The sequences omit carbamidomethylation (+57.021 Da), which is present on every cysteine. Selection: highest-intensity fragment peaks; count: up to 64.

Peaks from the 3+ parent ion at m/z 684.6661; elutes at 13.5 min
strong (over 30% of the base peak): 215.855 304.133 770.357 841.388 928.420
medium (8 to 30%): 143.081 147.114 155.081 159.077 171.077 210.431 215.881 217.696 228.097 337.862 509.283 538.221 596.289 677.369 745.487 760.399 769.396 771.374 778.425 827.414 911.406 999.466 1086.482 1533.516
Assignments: 147.114 y1, 159.077 int SA, 509.283 b5, 596.289 y6, 677.369 b7, 760.399 b8-H2O, 770.357 y8, 778.425 b8, 841.388 y9, 911.406 y10-NH3, 928.420 y10, 999.466 y11, 1086.482 y12
Sequences that fit:
* RPPSAPATTSSASASSSTSSSK [0.90]
Error: -0.1 ppm | Intensity explained: 50% | Neutral mass: 2050.976 Da | Order not fixed by the main ion series: R1-A5, P6-A7, T9-S10, S17-S21

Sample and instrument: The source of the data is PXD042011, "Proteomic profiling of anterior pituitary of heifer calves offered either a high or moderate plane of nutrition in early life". The material is from Bos taurus. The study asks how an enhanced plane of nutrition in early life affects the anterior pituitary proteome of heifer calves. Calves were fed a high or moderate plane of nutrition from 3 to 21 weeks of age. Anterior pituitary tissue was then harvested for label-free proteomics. Sample details: material: anterior pituitary; time: 21 weeks of age. enzyme=trypsin. Tandem mass spectra were obtained on Q Exactive HF by means of HCD fragmentation.